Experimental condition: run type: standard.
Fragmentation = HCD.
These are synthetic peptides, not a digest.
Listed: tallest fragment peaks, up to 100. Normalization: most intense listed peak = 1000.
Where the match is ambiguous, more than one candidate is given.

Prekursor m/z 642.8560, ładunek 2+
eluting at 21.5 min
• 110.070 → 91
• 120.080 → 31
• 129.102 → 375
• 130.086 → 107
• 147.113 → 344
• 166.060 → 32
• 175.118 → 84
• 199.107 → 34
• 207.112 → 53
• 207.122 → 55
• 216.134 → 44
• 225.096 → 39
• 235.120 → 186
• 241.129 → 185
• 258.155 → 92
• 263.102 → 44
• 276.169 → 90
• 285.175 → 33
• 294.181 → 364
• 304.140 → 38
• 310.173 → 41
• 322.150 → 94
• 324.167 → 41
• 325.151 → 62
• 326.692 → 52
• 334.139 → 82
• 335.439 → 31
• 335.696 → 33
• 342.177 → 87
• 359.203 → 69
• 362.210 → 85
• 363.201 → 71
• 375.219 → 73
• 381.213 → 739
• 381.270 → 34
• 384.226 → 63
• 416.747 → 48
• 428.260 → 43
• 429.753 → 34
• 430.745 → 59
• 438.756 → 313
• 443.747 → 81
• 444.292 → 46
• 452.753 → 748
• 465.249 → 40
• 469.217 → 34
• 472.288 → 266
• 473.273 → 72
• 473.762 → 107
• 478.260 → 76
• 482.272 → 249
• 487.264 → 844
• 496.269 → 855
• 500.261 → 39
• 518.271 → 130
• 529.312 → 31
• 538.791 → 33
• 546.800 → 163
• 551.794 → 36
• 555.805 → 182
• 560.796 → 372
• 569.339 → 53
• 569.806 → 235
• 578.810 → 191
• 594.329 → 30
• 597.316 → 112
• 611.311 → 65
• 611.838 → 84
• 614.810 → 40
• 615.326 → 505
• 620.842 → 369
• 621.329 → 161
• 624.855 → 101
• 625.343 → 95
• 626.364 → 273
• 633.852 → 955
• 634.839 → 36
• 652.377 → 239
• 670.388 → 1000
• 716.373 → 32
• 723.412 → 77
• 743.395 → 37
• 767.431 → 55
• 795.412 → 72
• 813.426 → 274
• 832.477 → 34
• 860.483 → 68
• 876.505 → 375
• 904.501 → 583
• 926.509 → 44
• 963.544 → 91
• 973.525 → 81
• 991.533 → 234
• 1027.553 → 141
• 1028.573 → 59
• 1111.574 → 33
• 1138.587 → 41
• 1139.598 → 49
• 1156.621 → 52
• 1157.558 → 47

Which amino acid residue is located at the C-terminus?
Residue: lysine (K).

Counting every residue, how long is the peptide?
The peptide is 11 residues long.

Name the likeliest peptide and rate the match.
TRTLPTPHSFK
Posterior probability: 99%

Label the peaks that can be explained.
110.070 is immonium H | 120.080 is immonium F | 129.102 is y1-H2O | 130.086 is y1-NH3 | 147.113 is y1 | 199.107 is PT internal | 207.122 is PH-CO internal | 225.096 is HS internal | 235.120 is PH internal | 241.129 is b2-NH3 | 258.155 is b2 | 276.169 is b5-H2O^2 | 285.175 is b5^2 | 294.181 is y2 | 304.140 is PHS-H2O internal | 322.150 is PHS internal | 326.692 is b6-H2O^2 | 335.696 is b6^2 | 342.177 is b3-NH3 | 359.203 is b3 | 363.201 is y3-H2O | 375.219 is b7-H2O^2 | 381.213 is y3 | 384.226 is b7^2 | 443.747 is b8-H2O^2 | 444.292 is a4 | 452.753 is b8^2 | 469.217 is PHSF internal | 472.288 is b4 | 487.264 is b9-H2O^2 | 496.269 is b9^2 | 500.261 is y4-H2O | 518.271 is y4 | 560.796 is b10-H2O^2 | 569.339 is b5 | 569.806 is b10^2 | 597.316 is y5-H2O | 615.326 is y5 | 633.852 is prec-H2O^2 | 652.377 is b6-H2O | 670.388 is b6 | 716.373 is y6 | 767.431 is b7 | 795.412 is y7-H2O | 813.426 is y7 | 876.505 is a8 | 904.501 is b8 | 926.509 is y8 | 973.525 is b9-H2O | 991.533 is b9 | 1027.553 is y9 | 1138.587 is b10 | 1139.598 is b10+i

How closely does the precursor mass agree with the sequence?
The m/z should be 642.8566 in theory, so the error is -0.9 ppm.

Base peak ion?
The peak at m/z 670.388 is the ion b6, which here means the first 6 residues (TRTLPT), charge 1+.

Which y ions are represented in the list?
y1, y2, y3, y4, y5, y6, y7, y8 and y9.